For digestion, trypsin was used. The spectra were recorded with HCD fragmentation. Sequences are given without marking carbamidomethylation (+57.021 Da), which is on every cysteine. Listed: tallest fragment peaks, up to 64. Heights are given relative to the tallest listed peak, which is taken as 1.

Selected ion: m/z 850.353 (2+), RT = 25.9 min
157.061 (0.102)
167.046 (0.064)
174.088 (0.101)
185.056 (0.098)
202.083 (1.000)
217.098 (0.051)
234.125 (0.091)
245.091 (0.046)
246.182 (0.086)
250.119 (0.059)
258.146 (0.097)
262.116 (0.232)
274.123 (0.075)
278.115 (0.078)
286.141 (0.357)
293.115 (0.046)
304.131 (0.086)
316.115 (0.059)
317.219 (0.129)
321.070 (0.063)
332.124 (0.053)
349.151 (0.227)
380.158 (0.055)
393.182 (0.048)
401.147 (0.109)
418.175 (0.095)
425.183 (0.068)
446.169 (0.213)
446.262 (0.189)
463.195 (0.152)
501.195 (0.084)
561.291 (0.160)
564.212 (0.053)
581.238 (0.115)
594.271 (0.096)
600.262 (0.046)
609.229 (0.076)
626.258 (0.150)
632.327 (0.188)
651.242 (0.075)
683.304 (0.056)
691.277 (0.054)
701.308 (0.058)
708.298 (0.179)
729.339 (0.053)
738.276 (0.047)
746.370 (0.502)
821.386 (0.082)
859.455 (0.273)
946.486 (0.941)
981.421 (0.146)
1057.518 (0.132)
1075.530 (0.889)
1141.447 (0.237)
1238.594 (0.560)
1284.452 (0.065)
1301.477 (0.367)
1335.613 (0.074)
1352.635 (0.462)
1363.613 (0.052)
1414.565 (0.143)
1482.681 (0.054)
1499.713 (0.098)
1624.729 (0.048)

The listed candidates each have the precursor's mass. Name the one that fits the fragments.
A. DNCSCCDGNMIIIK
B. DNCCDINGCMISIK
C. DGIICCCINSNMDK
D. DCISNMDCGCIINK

DGIICCCINSNMDK, labeled C. How many b and y ions does each candidate match? 0 for A, 0 for B, 9 for C and 0 for D.

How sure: almost certain, 99%
Identified fragments: 258.146 a3 | 286.141 b3 | 393.182 y3 | 651.242 y10(2+) | 691.277 y6-17 | 708.298 y6 | 821.386 y7 | 981.421 y8 | 1141.447 y9 | 1284.452 y10-17 | 1301.477 y10 | 1414.565 y11